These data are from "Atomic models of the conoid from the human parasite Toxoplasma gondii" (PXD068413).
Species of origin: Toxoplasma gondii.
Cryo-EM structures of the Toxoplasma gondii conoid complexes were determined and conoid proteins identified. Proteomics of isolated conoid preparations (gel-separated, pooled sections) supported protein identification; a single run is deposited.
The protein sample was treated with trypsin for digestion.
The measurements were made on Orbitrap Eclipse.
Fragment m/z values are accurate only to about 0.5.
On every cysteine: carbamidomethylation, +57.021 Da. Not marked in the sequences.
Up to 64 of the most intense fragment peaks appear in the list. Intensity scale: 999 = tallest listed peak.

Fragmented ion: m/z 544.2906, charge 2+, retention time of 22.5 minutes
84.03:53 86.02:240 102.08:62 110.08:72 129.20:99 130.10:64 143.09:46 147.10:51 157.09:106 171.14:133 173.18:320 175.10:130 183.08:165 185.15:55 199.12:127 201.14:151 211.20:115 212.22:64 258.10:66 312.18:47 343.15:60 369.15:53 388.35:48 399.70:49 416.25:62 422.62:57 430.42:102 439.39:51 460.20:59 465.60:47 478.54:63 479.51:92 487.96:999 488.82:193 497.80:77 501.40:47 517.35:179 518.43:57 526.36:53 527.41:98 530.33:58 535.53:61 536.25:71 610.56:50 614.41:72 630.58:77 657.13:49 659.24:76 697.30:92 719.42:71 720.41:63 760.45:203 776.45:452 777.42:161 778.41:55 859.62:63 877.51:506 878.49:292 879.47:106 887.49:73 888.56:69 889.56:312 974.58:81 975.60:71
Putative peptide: LPTGSDGSVVR - very strong, 99%
Modified residues: none
Elemental formula: C45H78N14O17
Calculated mass: 1086.5669 Da
Protein: Serine-rich adhesin platelets domain-containing (TGME49_310970, S8EYB9)
Neutral mass: 1086.567 Da
Annotation:
y_1-H2O: 157.09
y_1: 175.10
a_2: 183.08
b_2: 211.20
b_3: 312.18
b_4: 369.15
y_9-H2O^2: 430.42
y_4: 460.20
y_10^2: 487.96
y_5: 517.35
y_5+i: 518.43
y_6-H2O: 614.41
b_8-H2O: 697.30
y_7: 719.42
y_8: 776.45
y_8+i: 777.42
y_9: 877.51
y_9+i: 878.49
y_10: 974.58